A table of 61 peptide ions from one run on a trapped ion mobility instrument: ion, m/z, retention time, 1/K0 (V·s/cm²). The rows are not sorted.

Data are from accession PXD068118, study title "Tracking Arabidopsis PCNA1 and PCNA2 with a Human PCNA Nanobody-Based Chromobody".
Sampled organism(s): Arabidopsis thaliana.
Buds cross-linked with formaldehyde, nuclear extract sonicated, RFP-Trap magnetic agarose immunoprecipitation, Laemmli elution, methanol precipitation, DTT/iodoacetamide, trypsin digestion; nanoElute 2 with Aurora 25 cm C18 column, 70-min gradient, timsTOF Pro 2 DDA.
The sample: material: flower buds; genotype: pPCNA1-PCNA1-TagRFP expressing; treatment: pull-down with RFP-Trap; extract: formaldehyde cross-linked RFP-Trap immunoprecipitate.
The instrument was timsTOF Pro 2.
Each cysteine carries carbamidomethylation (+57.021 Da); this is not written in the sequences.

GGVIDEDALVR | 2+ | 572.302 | 36.0 min | 0.883
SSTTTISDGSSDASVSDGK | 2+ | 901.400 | 13.7 min | 1.117
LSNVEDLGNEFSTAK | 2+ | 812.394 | 43.1 min | 1.052
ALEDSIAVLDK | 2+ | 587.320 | 45.6 min | 0.917
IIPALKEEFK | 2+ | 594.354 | 37.8 min | 0.934
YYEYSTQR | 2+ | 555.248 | 13.9 min | 0.890
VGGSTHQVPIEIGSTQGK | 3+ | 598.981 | 25.6 min | 0.809
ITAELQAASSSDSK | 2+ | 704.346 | 17.9 min | 0.965
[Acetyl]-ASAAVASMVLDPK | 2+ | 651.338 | 66.7 min | 1.004
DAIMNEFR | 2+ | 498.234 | 35.3 min | 0.849
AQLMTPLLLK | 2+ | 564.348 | 63.0 min | 0.915
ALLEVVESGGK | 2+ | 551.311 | 40.5 min | 0.875
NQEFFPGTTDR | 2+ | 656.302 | 29.6 min | 0.933
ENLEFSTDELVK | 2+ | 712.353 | 48.3 min | 0.977
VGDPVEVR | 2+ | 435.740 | 17.1 min | 0.775
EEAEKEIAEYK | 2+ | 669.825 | 15.1 min | 0.984
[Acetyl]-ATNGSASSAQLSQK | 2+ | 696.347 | 14.7 min | 1.017
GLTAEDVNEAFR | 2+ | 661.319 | 38.3 min | 0.939
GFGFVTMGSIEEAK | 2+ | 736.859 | 60.8 min | 1.014
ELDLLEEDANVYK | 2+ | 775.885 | 54.0 min | 1.030
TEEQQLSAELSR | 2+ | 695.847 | 27.2 min | 0.987
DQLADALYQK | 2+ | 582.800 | 31.5 min | 0.906
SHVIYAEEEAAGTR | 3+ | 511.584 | 16.0 min | 0.782
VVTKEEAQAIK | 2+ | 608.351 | 12.6 min | 0.943
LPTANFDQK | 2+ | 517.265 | 22.9 min | 0.831
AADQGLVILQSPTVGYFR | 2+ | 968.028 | 69.1 min | 1.141
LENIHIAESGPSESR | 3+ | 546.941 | 22.5 min | 0.768
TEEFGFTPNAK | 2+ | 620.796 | 32.0 min | 0.919
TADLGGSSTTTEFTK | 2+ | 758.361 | 23.1 min | 0.996
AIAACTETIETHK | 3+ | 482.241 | 16.2 min | 0.764
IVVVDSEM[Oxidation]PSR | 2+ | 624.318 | 20.0 min | 0.902
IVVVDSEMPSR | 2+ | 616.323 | 30.0 min | 0.911
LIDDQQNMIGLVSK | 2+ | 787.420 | 49.9 min | 1.042
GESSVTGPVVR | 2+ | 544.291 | 17.1 min | 0.863
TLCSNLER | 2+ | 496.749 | 16.5 min | 0.832
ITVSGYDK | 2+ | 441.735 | 15.9 min | 0.777
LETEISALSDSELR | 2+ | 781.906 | 48.3 min | 1.031
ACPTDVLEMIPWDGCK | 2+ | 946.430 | 73.7 min | 1.090
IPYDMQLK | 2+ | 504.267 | 33.8 min | 0.867
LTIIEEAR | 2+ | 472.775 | 30.0 min | 0.836
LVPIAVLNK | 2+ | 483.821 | 49.5 min | 0.835
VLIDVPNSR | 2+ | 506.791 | 32.0 min | 0.852
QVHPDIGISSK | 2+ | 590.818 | 18.5 min | 0.923
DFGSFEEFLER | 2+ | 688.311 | 70.8 min | 0.964
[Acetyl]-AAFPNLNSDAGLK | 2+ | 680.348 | 56.6 min | 0.980
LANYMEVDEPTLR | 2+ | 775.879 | 44.4 min | 1.021
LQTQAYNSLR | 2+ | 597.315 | 19.4 min | 0.910
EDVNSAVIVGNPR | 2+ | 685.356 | 25.6 min | 0.980
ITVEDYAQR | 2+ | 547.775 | 20.9 min | 0.866
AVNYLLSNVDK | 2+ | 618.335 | 40.7 min | 0.917
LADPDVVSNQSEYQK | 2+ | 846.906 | 21.9 min | 1.073
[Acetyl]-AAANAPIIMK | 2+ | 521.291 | 42.4 min | 0.858
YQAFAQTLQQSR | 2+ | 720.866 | 28.9 min | 0.998
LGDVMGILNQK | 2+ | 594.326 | 52.8 min | 0.919
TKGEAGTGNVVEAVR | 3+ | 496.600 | 16.4 min | 0.842
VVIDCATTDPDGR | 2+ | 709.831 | 19.9 min | 0.981
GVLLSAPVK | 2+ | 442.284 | 35.0 min | 0.820
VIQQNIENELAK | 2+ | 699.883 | 32.0 min | 1.001
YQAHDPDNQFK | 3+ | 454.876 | 12.9 min | 0.758
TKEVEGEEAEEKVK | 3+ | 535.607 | 11.5 min | 0.839
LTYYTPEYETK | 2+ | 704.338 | 28.8 min | 0.990